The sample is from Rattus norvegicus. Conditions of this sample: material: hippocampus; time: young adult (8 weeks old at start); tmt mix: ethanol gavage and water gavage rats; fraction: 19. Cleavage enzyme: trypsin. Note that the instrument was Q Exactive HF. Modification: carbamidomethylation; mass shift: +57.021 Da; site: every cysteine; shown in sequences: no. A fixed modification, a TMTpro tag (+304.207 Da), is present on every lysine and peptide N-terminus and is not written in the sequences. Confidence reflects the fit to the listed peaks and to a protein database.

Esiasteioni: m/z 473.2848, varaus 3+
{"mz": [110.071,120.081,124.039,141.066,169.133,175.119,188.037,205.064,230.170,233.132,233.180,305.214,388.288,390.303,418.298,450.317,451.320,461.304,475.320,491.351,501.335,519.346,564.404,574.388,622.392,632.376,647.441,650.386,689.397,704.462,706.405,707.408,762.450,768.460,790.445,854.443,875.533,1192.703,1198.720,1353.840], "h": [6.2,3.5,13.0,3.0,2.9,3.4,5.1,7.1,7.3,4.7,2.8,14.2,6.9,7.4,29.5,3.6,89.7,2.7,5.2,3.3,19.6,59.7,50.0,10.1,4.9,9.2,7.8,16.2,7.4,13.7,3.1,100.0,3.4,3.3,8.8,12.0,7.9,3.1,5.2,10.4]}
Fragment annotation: y1 (451.320), y2 (564.404), y4 (768.460), b1 (418.298), b2 (519.346), b3 (650.386), b4 (707.408), b5 (854.443), y3-CH4SO (647.441), y4-CH4SO (704.462), b2-H2O (501.335), b3-H2O (632.376), b4-H2O (689.397), b5-CH4SO (790.445), a1 (390.303), a2 (491.351), a3 (622.392), int GM(ox) (205.064), cleaved tag (305.214)
Match: LTMGM(ox)LK, secure, 99%
Mods: oxidation on M5
Monoisotopic mass: 1416.8330 Da
Precursor error: -0.3 ppm
Bond coverage: 6 of 6
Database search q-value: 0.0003
Stretches of unproven order: none